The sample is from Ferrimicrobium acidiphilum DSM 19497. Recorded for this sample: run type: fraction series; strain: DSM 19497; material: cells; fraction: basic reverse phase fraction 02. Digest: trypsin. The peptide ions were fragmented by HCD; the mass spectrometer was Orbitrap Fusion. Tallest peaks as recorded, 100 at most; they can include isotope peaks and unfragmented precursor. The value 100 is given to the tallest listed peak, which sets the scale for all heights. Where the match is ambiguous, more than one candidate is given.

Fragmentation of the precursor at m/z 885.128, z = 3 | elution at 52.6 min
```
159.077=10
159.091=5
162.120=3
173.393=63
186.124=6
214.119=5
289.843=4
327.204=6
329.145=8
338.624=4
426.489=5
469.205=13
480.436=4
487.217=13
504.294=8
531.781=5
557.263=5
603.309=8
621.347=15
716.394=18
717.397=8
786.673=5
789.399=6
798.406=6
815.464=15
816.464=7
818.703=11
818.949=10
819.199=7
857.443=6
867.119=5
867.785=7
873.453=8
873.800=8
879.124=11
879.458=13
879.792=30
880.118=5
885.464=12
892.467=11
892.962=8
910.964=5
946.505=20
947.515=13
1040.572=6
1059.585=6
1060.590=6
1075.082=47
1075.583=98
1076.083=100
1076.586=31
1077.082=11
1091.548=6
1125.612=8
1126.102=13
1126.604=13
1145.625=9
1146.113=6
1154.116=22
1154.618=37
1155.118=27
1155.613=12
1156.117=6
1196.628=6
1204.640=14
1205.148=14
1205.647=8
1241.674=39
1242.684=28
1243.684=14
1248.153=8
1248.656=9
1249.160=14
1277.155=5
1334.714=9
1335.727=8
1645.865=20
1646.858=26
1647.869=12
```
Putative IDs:
  TGSTGTPAVVHPVDAGFLMVLDEALR - 90%
PTMs: none | Molecular formula: C117H189N31O37S | Theoretical neutral mass: 2652.3581 Da | From protein: Valine--tRNA ligase (valS, A0A0D8FVX9) | Location: 645-670 | Measured neutral mass: 2652.362 Da | Stretches of unproven order: T1-G2, S3-T4, P7-H11, P12-V13, A15-F17, D22-R26
Annotation: 1076.083 -> y20++ M+2, 1075.583 -> y20++ M+1, 1075.082 -> y20++, 1154.618 -> y22++ M+1, 1076.586 -> y20++ M+3, 879.792 -> precursor-H2O+++ M+2, 1155.118 -> y22++ M+2, 1646.858 -> y15 M+1, 1154.116 -> y22++, 1645.865 -> y15, 946.505 -> y8, 716.394 -> y6, 815.464 -> y7, 1204.640 -> b13, 1249.160 -> y24++ M+2, 487.217 -> b6-H2O, 879.458 -> precursor-H2O+++ M+1, 947.515 -> y8 M+1, 1647.869 -> y15 M+2, 1155.613 -> y22++ M+3, 879.124 -> precursor-H2O+++, 159.077 -> b2, 1334.714 -> y12, 1248.656 -> y24++ M+1, 1125.612 -> y21++, 329.145 -> b4-H2O, 1248.153 -> y24++, 717.397 -> y6 M+1, 1335.727 -> y12 M+1, 504.294 -> int(PAVVH), 603.309 -> y5, 1205.647 -> b13 M+1, 816.464 -> y7 M+1, 1059.585 -> y9, 1060.590 -> y9 M+1